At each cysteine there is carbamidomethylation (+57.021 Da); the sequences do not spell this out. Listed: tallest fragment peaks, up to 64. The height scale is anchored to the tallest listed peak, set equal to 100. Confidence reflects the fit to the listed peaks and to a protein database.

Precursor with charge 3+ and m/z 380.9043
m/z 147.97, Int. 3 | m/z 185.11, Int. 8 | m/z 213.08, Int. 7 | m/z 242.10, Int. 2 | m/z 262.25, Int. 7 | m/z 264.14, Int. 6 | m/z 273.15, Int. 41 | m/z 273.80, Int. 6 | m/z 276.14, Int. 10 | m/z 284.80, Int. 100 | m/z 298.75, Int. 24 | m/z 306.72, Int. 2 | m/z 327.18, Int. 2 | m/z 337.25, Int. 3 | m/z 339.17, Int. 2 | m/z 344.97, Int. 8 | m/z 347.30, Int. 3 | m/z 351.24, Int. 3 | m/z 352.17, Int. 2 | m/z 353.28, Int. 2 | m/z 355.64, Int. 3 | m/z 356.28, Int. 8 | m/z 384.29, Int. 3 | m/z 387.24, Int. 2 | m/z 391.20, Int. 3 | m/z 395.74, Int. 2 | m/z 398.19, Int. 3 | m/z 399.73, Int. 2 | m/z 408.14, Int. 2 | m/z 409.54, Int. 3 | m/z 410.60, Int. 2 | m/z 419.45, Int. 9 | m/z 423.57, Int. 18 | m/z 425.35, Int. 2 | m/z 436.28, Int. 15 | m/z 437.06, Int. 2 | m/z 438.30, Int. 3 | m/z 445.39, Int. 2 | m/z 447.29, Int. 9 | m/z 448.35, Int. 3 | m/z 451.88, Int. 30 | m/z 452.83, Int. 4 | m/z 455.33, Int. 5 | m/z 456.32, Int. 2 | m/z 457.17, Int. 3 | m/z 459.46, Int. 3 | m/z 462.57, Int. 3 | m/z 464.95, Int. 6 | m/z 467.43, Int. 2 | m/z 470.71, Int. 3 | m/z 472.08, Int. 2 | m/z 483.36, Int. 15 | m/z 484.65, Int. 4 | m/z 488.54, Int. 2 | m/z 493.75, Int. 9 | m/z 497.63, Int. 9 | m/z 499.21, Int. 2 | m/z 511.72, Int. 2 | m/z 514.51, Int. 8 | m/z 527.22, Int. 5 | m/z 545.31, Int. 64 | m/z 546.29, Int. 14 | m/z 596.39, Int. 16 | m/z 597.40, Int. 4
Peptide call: IVKAAIPKATE - 99%
Modified residues: none | Formula: C52H93N13O15 | Calculated mass: 1139.6914 Da | Precursor mass error: -0.3 ppm | Matched intensity: 40% | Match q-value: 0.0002 | Protein's organism: Schizosaccharomyces pombe
Interpreted peaks:
mz,ion
147.97,y1
213.08,b2
273.15,y5 2+
298.75,b6 2+
356.28,y7-H2O 2+
447.29,b9 2+
483.36,b5
497.63,b10 2+
514.51,y10 2+
545.31,y5
546.29,y5 isotope
596.39,b6
597.40,b6 isotope

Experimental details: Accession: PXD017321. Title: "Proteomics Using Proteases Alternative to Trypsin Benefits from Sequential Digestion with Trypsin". This one is from Schizosaccharomyces pombe OY26. Cells lysed in RIPA with protease inhibitors, short in-gel run on 4-12% Bis-Tris gel, reduction/alkylation, in-gel digestion (AspN or GluC, 16 h), C18 StageTip desalting; nanoLC C18 110 min gradient, Orbitrap Elite, top-20 CID in ion trap. Sample details: strain: oy26; material: whole cell lysate; extract: in-gel digest with GluC. The digest was prepared with Glu-C. Note that the data were acquired on LTQ Orbitrap Elite with CID fragmentation. MS2 resolution: low (0.5 m/z tolerance).